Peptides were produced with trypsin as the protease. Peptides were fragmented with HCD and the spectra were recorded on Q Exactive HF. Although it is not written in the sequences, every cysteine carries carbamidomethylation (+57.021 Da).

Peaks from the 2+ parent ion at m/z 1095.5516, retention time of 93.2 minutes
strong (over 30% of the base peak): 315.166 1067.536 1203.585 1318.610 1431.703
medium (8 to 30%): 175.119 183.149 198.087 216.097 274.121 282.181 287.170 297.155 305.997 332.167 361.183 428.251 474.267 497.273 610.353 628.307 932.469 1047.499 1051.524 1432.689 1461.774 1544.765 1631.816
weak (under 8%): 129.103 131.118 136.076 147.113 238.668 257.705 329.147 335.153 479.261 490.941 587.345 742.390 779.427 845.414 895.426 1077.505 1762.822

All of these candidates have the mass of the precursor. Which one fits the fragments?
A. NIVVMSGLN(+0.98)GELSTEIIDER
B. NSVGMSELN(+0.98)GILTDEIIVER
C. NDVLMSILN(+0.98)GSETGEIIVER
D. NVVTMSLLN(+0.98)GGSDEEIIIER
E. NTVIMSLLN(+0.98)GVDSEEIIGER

Final answer: E, NTVIMSLLN(+0.98)GVDSEEIIGER. Matched b and y ions: 2 for A, 2 for B, 3 for C, 1 for D and 14 for E.

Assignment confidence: 0.99
Matched peaks: 175.12 = y1+ | 198.09 = b2-H2O+ | 216.10 = b2+ | 287.17 = a3+ | 297.16 = b3-H2O+ | 315.17 = b3+ | 332.17 = internal IMS | 361.18 = y3+ | 428.25 = b4+ | 474.27 = y4+ | 587.35 = y5+ | 628.31 = b6-H2O+ | 932.47 = y8+ | 1047.50 = y9+ | 1203.59 = y11+ | 1318.61 = y12+ | 1431.70 = y13+ | 1544.77 = y14+ | 1631.82 = y15+